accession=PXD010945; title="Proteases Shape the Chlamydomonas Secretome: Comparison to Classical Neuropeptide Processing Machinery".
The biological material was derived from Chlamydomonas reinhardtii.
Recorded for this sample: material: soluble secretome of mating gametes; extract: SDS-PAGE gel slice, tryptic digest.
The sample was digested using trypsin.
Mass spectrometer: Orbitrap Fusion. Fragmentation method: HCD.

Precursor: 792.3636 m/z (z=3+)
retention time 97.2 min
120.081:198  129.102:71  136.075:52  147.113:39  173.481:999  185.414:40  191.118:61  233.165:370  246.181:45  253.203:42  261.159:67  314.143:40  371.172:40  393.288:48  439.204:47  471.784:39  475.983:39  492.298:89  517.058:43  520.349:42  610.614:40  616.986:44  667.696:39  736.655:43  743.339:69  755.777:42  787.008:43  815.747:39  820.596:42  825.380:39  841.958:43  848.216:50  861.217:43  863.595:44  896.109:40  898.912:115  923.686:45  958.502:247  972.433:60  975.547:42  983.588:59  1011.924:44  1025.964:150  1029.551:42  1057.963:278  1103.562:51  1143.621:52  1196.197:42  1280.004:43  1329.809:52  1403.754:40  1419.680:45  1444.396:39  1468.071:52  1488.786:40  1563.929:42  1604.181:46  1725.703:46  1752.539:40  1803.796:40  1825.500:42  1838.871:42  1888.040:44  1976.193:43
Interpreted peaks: y1 +K (147.113), y2 +V (246.181), y8 (958.502), y10 +GK (1143.621), y14++ (825.380), y15++ +F (898.912), y16++ +M(ox) (972.433), y18++ +GN (1057.963), y19+++ +I (743.339), b2 +FI (261.159), y1-H2O (129.102), y18-CH4SO++ (1025.964), a2 (233.165), imm(F) (120.081), imm(Y) (136.075)
Putative IDs: {"FIGNM(ox)FDDEM(ox)GKPGTFFYVK": 0.90}
Modified residues: oxidation on M5 and oxidation on M10 | Elemental formula: C110H155N23O32S2 | Theoretical neutral mass: 2374.0650 Da | Precursor mass error: +1.7 ppm | Matched intensity: 37% | Organism: Chlamydomonas reinhardtii | Order taken from the database: G3-N4, D7-M10, G11-K12, P13-Y18